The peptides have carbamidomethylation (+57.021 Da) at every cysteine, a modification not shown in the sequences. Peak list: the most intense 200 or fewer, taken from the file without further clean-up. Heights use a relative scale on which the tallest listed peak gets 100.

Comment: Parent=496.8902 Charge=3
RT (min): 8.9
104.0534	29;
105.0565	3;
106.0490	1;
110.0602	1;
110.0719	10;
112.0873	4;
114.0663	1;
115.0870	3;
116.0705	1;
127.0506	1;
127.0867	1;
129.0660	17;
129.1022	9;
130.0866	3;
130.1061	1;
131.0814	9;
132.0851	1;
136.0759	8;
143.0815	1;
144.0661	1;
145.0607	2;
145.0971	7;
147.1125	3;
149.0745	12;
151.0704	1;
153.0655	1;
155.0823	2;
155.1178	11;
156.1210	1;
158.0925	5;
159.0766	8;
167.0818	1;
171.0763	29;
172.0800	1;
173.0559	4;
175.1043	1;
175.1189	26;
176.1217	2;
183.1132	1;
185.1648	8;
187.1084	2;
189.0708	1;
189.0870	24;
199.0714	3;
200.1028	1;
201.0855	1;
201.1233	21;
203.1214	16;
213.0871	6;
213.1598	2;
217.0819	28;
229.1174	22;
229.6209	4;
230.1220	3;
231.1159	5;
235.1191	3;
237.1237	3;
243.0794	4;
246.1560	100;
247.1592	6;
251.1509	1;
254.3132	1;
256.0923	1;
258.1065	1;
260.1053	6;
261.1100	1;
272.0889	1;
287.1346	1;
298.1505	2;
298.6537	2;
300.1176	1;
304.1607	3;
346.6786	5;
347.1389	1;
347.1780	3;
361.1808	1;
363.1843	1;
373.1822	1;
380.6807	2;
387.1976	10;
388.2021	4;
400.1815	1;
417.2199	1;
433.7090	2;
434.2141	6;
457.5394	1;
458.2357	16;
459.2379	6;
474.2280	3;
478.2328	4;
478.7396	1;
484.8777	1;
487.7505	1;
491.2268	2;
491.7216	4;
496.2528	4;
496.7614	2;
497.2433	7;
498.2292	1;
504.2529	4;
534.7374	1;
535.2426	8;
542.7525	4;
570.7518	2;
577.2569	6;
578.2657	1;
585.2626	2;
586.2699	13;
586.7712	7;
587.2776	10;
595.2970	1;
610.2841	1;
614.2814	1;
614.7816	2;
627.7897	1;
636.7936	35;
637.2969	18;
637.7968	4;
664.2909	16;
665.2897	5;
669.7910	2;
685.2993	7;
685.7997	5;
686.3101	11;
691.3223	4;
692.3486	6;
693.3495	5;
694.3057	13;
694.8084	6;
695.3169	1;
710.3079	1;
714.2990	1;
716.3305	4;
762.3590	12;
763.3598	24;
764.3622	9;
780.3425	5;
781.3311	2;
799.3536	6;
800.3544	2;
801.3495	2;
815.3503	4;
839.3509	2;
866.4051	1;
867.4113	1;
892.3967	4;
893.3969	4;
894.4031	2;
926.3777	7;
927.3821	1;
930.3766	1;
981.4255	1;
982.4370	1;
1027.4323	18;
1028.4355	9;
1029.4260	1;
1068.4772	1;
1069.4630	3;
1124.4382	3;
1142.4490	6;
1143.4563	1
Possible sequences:
1. TDTSERPDEPDAR [0.99]
Chemical formula: C58H93N19O27
Bonds covered: 10 of 12
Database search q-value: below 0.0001
Protein: non-specific serine/threonine protein kinase (MXAN_7149, Q1CWG1)
Protein positions: 2-14
Observed mass: 1487.649 Da
Ion assignments: y2 (246.16), y11^2 (636.79), b2 (217.08), y1 (175.12), a2 (189.09), y11^2 isotope (637.30), y4 (458.24), y10^2 (586.27), y12^2 (694.31), y10^2 2nd isotope (587.28), y12-H2O^2 (685.30), y10^2 isotope (586.77), y2 isotope (247.16), y7 (799.35), y4 isotope (459.24), y12^2 isotope (694.81), y12-H2O^2 isotope (685.80), y1-NH3 (158.09), y9^2 (542.75), y8^2 (478.23), y11^2 2nd isotope (637.80), imm(R-NH3) (112.09), int(TSER) (474.23), b2-H2O (199.07), y1 isotope (176.12), y7 isotope (800.35), y11-H2O^2 (627.79), b3-H2O (300.12), y3 (361.18), y7^2 (400.18), int(ERPD) (498.23), int(SER) (373.18)

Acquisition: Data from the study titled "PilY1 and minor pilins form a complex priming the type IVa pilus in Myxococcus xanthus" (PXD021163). The sample is from Myxococcus xanthus DK 1622. Conditions of this sample: strain: DK1622 derivative. Digested with trypsin. The mass spectrometer used for acquisition was Q Exactive.